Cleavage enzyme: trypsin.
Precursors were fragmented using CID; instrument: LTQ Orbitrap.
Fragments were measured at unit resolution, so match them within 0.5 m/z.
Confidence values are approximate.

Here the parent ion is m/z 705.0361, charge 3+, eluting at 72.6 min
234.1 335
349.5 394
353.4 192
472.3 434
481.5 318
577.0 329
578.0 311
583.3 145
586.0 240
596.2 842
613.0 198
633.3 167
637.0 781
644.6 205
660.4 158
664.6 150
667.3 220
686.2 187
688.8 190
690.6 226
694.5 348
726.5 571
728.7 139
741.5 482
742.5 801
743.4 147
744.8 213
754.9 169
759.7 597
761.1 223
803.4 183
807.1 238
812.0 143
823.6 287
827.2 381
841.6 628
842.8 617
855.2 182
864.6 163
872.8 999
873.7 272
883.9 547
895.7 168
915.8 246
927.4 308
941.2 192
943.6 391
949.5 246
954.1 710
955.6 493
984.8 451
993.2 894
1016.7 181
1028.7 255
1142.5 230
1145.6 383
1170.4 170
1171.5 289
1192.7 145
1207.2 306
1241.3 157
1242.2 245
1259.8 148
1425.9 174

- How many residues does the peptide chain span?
  Peptide length = 19 residues.

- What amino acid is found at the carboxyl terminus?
  Lysine, K.

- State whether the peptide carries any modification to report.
  Affirmative: cyclisation to pyroglutamate on the N-terminus.

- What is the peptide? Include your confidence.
  1) (-17.03)-QTDRELDLSEALAARLNSK (0.99)

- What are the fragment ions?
  234.1 y2, 688.8 y6, 759.7 y7, 872.8 y8, 943.6 y9, 472.3 y9²⁺, 637.0 y12²⁺, 694.5 y13²⁺, 596.2 y16³⁺, 726.5 b6, 841.6 b7, 586.0 b10²⁺, 1425.9 b13, 827.2 b15²⁺, 883.9 b16²⁺, 823.6 b7-H2O, 577.0 b10-H2O²⁺, 873.7 y8 isotope

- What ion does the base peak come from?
  Identity of m/z 872.8: y8 - the last 8 residues (LAARLNSK), charge 1+.